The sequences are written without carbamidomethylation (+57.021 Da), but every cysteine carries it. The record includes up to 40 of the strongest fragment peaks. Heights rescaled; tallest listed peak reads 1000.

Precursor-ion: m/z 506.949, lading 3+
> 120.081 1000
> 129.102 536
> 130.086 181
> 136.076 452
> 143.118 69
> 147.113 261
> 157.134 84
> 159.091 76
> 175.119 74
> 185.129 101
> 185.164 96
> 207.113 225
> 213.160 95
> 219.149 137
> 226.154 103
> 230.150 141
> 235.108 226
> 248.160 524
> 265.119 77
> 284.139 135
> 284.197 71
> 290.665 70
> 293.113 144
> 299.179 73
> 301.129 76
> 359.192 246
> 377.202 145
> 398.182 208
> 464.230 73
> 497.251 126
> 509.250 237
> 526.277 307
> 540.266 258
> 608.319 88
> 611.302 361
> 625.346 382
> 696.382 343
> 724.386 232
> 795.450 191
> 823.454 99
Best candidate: KPWNVAVLAYETK (99%)
Bonds covered: 10 of 12; Residues whose order the peaks leave open: K1-P2, W3-N4
Identified fragments: 129.102 y1-H2O+, 130.086 y1-NH3+, 136.076 immonium Y, 147.113 y1+, 157.134 internal LA-CO, 159.091 immonium W, 185.129 internal LA, 185.164 internal VL-CO, 207.113 internal AY-CO, 213.160 internal VL, 226.154 b2+, 230.150 y2-H2O+, 235.108 internal AY, 248.160 y2+, 265.119 internal YE-CO, 284.139 internal PW, 284.197 internal AVL, 293.113 internal YE, 301.129 internal WN, 359.192 y3-H2O+, 377.202 y3+, 398.182 internal PWN, 497.251 internal PWNV, 509.250 b4-NH3+, 526.277 b4+, 540.266 y4+, 608.319 b5-NH3+, 611.302 y5+, 625.346 b5+, 696.382 b6+, 724.386 y6+, 795.450 b7+, 823.454 y7+

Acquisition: Proteins were subjected to digestion with trypsin. Spectrometer: Q Exactive.